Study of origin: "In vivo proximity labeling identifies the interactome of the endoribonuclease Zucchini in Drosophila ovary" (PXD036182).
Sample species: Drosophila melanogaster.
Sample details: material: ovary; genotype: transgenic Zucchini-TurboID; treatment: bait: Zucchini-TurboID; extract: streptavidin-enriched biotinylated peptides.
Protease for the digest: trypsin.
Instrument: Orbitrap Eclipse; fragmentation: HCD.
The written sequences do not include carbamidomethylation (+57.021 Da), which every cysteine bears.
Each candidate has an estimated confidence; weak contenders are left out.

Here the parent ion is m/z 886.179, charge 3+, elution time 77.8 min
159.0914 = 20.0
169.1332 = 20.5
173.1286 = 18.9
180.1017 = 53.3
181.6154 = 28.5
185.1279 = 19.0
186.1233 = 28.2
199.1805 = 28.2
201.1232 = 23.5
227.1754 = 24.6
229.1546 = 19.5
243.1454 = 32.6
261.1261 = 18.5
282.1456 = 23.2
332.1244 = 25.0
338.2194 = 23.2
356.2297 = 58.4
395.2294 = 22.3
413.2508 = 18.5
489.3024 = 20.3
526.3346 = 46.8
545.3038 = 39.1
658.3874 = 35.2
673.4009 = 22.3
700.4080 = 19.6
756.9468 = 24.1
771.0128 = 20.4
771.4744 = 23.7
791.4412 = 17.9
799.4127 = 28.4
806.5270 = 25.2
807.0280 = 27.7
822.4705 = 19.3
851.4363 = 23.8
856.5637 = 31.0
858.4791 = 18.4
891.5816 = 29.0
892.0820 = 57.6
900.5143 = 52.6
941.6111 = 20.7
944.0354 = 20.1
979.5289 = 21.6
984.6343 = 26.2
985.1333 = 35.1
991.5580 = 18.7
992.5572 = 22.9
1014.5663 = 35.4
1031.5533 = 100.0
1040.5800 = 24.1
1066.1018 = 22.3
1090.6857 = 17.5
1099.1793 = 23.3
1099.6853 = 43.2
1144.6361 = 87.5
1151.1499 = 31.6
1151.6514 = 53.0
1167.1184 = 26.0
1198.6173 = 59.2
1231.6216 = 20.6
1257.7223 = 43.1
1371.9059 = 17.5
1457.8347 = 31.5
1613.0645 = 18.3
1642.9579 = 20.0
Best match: GGKIGLFGGAGVGKTVLIMELINNVAK [99%]
PTMs: none
Calculated monoisotopic mass: 2655.5146 Da
Intensity explained: 51%
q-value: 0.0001
Neutral mass: 2655.515 Da
Order not fixed by the main ion series: G1-K3, G8-A10, G11-V12, G13-K14, T15-V16, N23-K27
Assignments:
* 545.3038 = y5
* 658.3874 = y6
* 771.4744 = y7
* 900.5143 = y8
* 1031.5533 = y9
* 1144.6361 = y10
* 1257.7223 = y11
* 1457.8347 = y13
* 1642.9579 = y15
* 992.5572 = y20++
* 1066.1018 = y21++
* 1151.1499 = y23++
* 243.1454 = b3
* 356.2297 = b4
* 413.2508 = b5
* 526.3346 = b6
* 673.4009 = b7
* 858.4791 = b10
* 1014.5663 = b12
* 700.4080 = b16++
* 756.9468 = b17++
* 201.1232 = y2-NH3
* 338.2194 = b4-H2O
* 991.5580 = b21-NH3++
* 186.1233 = internal-GK
* 199.1805 = internal-LI-CO
* 227.1754 = internal-LI
* 1151.6514 = y23++ 13C